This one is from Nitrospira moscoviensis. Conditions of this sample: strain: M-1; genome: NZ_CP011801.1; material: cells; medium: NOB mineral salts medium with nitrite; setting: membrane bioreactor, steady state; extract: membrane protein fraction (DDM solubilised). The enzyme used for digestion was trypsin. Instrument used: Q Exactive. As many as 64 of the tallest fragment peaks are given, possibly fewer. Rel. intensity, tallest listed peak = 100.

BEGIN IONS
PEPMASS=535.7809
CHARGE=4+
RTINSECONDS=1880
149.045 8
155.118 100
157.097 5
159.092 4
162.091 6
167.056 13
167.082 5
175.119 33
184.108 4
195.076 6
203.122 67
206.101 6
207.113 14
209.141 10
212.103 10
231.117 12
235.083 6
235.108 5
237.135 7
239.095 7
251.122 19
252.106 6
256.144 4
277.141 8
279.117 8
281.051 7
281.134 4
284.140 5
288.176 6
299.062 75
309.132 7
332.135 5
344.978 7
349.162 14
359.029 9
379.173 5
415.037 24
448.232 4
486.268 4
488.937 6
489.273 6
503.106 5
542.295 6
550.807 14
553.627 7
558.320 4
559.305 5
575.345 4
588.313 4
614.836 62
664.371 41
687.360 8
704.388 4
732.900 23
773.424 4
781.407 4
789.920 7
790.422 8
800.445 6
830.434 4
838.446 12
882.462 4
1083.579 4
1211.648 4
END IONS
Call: VMFSPNHVGAPWLEMIRR
Certainty: secure
Modifications: none | Calculated monoisotopic mass: 2139.0870 Da | Precursor mass error: +3.5 ppm | Intensity explained: 58% | Protein: Plastocyanin-like domain-containing protein (NITMOv2_3660, A0A0K2GHG0) | Order taken from the database: V1-M2, G9-A10, P11-L13, M15-R17
Peaks accounted for:
- 157.097: internal VG
- 159.092: immonium W
- 175.119: y(1)
- 184.108: internal PN-CO
- 203.122: a(2)
- 207.113: internal FS-CO
- 209.141: internal HV-CO
- 212.103: internal PN
- 231.117: b(2)
- 235.108: internal FS
- 237.135: internal HV
- 251.122: internal MF-CO
- 256.144: internal PW-CO
- 279.117: internal MF
- 284.140: internal PW
- 288.176: y(4)++
- 349.162: internal PNH
- 448.232: internal PNHV
- 488.937: y(12)+++
- 489.273: y(12)+++ M+1
- 542.295: y(8)-NH3++
- 550.807: y(8)++
- 558.320: y(4)-NH3
- 559.305: y(14)+++
- 575.345: y(4)
- 588.313: y(15)+++
- 614.836: y(10)++
- 664.371: y(11)++
- 687.360: y(5)-NH3
- 704.388: y(5)
- 732.900: y(12)++
- 781.407: y(13)-NH3++
- 789.920: y(13)++
- 790.422: y(13)++ M+1
- 800.445: y(6)-NH3
- 838.446: y(14)++
- 1083.579: y(8)-NH3
- 1211.648: y(10)-NH3